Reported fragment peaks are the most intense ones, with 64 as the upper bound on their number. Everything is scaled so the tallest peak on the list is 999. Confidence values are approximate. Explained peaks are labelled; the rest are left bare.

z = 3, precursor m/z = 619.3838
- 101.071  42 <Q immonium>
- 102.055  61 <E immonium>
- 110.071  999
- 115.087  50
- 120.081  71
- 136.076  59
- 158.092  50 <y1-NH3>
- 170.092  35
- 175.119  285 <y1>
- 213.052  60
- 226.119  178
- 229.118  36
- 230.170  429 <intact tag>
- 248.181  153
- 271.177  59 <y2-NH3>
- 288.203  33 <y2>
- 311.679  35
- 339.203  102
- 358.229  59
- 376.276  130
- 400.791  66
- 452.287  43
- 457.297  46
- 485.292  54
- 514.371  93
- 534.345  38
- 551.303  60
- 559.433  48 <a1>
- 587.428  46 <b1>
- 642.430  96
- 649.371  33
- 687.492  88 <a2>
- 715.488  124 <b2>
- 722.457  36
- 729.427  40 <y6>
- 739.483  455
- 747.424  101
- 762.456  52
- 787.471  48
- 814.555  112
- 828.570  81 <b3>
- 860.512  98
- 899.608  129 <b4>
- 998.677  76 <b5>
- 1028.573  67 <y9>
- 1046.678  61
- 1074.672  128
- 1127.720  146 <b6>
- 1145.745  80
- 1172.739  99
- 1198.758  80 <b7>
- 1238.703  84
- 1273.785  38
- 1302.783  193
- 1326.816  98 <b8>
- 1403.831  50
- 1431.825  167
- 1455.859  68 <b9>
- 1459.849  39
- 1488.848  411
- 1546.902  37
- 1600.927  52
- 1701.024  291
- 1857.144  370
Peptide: [TMT6plex]-K[TMT6plex]QIAVEAQEILR
Certainty: 0.99
Modifications: a TMT 6/10/11-plex tag on the N-terminus and a TMT 6/10/11-plex tag on K1
Calculated monoisotopic mass: 1855.1297 Da
Share of listed intensity explained: 27%
Cleavages seen: 11 of 11
Source protein: Flotillin-2 (FLOT2, Q14254)
Position in protein: 266-277
Residues whose order the peaks leave open: none

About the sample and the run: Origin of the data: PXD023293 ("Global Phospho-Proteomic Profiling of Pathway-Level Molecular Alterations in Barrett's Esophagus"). Organism: Homo sapiens. Recorded for this sample: material: esophageal biopsy; multiplexed: Barrett's esophagus, paired adjacent normal and non-Barrett's control biopsies. Digestion of the proteins employed trypsin. Note that the instrument was Q Exactive HF-X. Note that fragments of known charge are reported as if singly charged.